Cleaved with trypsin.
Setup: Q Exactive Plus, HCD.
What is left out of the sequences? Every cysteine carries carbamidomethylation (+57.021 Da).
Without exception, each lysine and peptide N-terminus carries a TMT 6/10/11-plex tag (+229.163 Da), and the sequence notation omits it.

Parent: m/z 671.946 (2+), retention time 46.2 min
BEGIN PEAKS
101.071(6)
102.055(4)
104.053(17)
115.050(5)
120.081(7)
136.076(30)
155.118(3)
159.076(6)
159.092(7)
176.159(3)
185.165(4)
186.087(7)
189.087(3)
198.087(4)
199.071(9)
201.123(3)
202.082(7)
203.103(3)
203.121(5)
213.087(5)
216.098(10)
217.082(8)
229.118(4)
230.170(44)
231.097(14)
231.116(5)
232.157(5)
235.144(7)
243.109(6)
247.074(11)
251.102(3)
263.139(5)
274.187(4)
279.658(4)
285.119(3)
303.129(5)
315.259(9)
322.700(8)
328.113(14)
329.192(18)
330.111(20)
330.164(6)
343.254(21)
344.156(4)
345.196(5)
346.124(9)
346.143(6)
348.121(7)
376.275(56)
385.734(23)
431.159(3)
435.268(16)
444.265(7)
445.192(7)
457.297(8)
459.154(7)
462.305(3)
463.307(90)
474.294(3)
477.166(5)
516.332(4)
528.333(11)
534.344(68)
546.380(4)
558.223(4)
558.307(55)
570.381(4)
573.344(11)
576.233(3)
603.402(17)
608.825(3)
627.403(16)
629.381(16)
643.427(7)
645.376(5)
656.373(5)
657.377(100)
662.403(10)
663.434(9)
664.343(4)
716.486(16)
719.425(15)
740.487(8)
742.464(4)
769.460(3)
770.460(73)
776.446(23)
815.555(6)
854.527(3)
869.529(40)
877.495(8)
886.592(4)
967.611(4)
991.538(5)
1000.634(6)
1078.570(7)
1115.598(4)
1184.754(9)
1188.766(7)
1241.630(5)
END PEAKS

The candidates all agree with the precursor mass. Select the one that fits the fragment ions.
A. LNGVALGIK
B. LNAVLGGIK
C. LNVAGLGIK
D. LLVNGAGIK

B
Matching the b and y ions to the spectrum gives 8 for A, 14 for B, 10 for C and 6 for D.

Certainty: confident, 99%
Assignments: 230.17 -> whole tag | 315.26 -> a1 | 343.25 -> b1 | 376.28 -> y1 | 457.30 -> b2 | 528.33 -> b3 | 546.38 -> y3 | 603.40 -> y4 | 627.40 -> b4 | 663.43 -> prec-NH3²⁺ | 716.49 -> y5 | 740.49 -> b5 | 815.56 -> y6 | 854.53 -> b7 | 886.59 -> y7 | 967.61 -> b8 | 1000.63 -> y8
Further peaks fit a co-eluting peptide: DVNVLVMDTEVYSNTGGQASK, 4+, precursor 672.10. Ions: 444.27 -> b2 | 463.31 -> y2 | 534.34 -> y3 | 558.31 -> b3 | 657.38 -> b4 | 662.40 -> y4 | 719.43 -> y5 | 770.46 -> b5 | 776.45 -> y6 | 869.53 -> b6 | 877.50 -> y7 | 991.54 -> y8 | 1078.57 -> y9 | 1115.60 -> b8 | 1241.63 -> y10